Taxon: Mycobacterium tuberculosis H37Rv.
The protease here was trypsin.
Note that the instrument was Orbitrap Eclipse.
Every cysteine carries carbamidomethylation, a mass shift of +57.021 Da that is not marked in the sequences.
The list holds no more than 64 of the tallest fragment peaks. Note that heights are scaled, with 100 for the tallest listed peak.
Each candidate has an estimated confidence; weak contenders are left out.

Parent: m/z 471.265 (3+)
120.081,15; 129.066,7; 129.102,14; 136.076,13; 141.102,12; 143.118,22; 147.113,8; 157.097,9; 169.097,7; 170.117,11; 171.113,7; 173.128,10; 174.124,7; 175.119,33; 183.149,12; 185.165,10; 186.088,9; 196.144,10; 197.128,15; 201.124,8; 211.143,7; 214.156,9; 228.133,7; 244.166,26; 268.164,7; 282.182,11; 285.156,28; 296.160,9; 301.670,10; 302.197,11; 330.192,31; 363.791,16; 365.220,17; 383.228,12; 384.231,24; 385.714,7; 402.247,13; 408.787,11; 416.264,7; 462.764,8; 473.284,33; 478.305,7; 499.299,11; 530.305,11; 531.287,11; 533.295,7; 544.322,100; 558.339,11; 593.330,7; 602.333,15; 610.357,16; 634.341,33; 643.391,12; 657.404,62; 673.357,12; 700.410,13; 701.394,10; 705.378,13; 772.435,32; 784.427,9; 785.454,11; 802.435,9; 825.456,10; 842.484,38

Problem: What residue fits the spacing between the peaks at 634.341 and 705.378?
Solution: The residue matching the gap of 71.037 is alanine (A), residue mass 71.037.

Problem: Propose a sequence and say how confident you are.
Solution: PIATINPATGETVK
Confidence: firm, 99%
Other candidates: -

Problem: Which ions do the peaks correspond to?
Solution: y1-H2O 129.10 | y1 147.11 | a2 183.15 | b2 211.14 | b3 282.18 | b4-H2O 365.22 | b4 383.23 | b5-H2O 478.31 | y5 533.30 | b6-NH3 593.33 | b6 610.36 | y6 634.34 | y7 705.38 | y8-H2O 784.43 | y8 802.44

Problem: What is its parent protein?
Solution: Succinate-semialdehyde dehydrogenase [NADP(+)] 1 (gabD1, P9WNX9), residues 2 to 15.

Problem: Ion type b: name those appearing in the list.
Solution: b2, b3, b4 and b6.

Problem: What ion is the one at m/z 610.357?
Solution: m/z 610.357 is due to b6, that is, the first 6 residues (PIATIN), charge 1+.

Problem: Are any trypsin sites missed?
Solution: No missed sites.